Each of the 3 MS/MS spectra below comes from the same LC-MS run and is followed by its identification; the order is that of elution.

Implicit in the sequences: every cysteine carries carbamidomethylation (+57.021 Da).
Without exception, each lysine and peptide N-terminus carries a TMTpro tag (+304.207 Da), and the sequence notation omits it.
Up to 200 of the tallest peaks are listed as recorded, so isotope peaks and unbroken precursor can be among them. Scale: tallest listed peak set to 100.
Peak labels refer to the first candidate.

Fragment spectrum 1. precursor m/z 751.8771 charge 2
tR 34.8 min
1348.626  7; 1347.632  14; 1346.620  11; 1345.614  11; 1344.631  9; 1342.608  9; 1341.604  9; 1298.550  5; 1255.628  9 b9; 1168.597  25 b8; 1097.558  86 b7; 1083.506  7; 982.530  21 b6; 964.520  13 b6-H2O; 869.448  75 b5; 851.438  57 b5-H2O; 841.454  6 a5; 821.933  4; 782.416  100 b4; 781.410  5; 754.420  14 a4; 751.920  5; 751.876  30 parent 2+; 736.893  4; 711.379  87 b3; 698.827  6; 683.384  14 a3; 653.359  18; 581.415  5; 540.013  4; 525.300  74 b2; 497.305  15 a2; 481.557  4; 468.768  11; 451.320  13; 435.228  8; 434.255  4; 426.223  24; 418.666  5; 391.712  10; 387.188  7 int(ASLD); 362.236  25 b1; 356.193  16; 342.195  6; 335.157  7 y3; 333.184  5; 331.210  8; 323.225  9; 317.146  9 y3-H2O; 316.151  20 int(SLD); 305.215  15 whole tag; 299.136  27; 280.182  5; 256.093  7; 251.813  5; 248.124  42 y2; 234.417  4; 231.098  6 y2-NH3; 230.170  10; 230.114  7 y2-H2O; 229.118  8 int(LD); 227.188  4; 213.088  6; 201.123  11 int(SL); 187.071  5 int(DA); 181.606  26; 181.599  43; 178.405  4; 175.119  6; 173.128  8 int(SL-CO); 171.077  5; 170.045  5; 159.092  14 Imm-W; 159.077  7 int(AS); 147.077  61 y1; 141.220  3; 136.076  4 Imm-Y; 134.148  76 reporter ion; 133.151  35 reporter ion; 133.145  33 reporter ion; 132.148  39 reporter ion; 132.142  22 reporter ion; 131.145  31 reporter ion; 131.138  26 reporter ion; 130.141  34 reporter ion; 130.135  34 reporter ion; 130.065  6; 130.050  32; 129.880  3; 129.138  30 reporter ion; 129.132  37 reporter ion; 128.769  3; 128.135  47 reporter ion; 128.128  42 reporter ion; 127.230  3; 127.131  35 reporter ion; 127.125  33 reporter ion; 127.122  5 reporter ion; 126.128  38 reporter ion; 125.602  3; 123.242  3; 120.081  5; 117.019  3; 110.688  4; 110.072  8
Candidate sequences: {"GYWASLDASTQ": "99%"}
Modifications: only the fixed ones

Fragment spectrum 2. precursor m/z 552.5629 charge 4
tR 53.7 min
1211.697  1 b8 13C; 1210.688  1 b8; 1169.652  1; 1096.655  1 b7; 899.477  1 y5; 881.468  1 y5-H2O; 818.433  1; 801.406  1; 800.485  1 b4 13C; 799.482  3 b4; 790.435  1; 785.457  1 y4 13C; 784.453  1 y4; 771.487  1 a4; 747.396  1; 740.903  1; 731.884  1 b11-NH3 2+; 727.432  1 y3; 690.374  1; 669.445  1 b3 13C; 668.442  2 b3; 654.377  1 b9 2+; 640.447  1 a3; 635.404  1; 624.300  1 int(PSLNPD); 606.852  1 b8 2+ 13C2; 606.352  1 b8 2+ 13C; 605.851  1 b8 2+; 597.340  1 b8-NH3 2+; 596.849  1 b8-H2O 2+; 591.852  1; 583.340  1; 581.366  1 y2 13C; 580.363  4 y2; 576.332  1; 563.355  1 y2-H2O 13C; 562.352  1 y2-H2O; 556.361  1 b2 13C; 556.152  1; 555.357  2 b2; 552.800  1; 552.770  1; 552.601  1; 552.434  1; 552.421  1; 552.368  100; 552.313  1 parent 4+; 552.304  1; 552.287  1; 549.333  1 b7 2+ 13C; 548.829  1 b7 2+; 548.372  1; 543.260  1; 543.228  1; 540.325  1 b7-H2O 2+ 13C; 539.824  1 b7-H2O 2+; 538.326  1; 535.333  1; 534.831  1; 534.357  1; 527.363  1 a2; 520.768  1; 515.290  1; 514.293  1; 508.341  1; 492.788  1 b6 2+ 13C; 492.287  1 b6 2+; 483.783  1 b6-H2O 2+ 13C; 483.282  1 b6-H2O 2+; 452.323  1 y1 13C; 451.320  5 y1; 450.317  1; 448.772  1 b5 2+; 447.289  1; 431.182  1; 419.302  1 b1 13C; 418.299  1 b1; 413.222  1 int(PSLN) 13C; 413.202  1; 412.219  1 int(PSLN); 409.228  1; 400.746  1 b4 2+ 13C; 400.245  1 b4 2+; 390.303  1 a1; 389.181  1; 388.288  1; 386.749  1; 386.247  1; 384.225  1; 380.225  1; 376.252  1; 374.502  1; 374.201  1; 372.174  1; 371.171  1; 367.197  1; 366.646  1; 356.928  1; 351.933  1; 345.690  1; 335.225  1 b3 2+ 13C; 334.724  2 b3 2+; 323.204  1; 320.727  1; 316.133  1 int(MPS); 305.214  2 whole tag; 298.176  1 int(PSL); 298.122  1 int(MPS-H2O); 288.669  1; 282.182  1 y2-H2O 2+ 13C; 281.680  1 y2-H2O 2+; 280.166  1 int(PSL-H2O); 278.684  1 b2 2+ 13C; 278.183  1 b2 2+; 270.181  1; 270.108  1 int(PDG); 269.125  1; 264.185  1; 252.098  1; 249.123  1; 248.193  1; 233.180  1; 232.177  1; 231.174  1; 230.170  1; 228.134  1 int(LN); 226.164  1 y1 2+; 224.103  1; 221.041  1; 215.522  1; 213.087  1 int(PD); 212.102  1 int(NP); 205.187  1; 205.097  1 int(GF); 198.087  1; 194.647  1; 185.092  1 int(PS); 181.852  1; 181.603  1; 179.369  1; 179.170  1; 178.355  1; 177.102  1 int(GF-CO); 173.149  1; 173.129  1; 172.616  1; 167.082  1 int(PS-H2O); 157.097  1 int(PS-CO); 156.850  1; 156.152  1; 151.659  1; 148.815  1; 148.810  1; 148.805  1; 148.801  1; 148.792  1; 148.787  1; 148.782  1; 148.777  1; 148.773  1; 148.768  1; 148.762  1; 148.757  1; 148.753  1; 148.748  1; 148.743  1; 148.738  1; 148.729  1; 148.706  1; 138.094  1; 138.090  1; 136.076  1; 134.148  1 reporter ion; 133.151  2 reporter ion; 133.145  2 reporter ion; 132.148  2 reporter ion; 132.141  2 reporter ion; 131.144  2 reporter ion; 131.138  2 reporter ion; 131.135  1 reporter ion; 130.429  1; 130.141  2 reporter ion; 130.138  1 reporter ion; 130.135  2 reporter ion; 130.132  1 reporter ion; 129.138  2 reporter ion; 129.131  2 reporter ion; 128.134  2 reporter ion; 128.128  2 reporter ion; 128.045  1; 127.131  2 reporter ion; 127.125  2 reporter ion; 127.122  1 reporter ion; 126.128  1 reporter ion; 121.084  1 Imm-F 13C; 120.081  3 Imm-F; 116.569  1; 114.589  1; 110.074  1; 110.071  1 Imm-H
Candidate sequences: {"IHIMPSLNPDGFEK with an M+1 precursor": "99%"}
Modifications: only the fixed ones

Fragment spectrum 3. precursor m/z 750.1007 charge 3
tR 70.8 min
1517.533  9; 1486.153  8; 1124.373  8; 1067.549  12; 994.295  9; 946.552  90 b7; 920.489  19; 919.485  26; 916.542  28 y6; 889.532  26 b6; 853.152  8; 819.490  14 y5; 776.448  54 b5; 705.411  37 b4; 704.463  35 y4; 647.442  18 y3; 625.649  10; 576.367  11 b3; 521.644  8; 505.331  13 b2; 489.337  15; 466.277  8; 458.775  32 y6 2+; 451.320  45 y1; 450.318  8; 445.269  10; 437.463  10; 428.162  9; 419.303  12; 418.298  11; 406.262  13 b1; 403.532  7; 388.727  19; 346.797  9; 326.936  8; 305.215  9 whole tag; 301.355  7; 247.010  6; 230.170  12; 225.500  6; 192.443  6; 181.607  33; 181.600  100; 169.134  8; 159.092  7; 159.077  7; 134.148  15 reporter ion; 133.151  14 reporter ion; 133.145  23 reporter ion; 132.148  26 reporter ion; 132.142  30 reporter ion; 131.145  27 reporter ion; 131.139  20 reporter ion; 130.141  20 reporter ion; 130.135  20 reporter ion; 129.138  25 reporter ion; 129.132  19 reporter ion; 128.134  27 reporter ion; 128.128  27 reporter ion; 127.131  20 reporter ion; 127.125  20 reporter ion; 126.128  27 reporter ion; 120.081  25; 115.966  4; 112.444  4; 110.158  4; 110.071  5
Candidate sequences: {"TVAEALGILCPN[Deamidated]GPVK": "90%"}
Modifications: deamidation on N12

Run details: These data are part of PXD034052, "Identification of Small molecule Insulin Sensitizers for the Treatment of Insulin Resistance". Material from Mus musculus was analysed. Sample details: multiplex: pooled TMTpro-16plex channels of mixed experimental conditions. Digestion enzyme: trypsin. These are HCD spectra acquired on Orbitrap Eclipse.